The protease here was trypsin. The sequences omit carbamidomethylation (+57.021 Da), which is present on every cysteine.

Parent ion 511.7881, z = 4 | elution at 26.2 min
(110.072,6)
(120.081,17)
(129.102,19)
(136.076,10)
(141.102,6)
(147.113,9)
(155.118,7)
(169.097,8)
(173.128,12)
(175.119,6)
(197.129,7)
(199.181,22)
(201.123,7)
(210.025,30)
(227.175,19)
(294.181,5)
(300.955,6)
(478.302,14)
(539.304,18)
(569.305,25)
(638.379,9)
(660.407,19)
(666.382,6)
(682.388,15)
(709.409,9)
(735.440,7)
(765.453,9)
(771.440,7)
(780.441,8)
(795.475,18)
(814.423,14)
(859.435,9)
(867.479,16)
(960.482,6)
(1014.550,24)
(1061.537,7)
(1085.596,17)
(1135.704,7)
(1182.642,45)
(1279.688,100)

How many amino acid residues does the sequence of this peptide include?
19 residues in total.

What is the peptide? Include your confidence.
VPEKPTLPPAFSAAVHVQR [0.99]

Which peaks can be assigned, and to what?
110.072 [immonium H], 120.081 [immonium F], 141.102 [int(PA-CO)], 169.097 [int(PA)], 175.119 [y1], 197.129 [b2], 539.304 [y4], 638.379 [y5], 666.382 [int(PEKPTL)], 709.409 [y6], 765.453 [b7], 780.441 [y7], 867.479 [y8], 1014.550 [y9], 1085.596 [y10], 1182.642 [y11], 1279.688 [y12]

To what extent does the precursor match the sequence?
-1.6 ppm, based on a calculated m/z of 511.7889.

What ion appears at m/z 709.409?
Identity of m/z 709.409: y6 - the last 6 residues (AVHVQR), charge 1+.

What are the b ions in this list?
b2 and b7.